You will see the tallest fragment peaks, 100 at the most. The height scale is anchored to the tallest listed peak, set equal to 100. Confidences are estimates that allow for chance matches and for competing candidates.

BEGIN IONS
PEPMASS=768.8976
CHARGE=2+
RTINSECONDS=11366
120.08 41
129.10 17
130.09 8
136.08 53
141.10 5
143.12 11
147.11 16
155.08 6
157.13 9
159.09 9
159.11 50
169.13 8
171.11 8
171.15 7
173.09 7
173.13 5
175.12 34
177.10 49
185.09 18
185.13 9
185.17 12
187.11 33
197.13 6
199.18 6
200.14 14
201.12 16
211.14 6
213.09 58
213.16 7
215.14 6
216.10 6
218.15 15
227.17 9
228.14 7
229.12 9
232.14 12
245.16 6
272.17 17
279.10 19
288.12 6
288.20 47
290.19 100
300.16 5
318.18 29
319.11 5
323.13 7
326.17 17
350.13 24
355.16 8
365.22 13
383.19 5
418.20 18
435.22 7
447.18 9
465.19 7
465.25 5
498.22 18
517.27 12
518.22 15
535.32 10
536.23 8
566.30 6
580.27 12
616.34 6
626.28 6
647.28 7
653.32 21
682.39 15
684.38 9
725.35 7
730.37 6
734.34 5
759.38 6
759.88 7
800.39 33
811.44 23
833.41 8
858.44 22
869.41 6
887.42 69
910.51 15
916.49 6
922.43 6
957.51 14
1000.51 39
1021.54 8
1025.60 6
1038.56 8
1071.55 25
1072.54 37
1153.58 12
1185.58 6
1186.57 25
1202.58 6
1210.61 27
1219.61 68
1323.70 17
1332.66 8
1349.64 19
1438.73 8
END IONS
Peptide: [+57.0215]-FLFDVNQVVGEGR (confidence 0.65) / something unlisted (confidence 0.35)
Peak assignments:
120.08: imm. F
175.12: y1
177.10: a1
232.14: y2
290.19: a2
318.18: b2
418.20: y4
465.25: b3
517.27: y5
580.27: b4
616.34: y6
759.88: prec-H2O^2
858.44: y8
957.51: y9
1072.54: y10
1202.58: y11-NH3
1219.61: y11

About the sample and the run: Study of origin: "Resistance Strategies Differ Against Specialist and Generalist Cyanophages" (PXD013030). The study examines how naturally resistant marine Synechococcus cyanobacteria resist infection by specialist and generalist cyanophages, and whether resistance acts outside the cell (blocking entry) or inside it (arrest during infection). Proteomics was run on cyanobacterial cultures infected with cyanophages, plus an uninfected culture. Proteins were cut into peptides with trypsin. Spectra were recorded on Q Exactive using HCD fragmentation.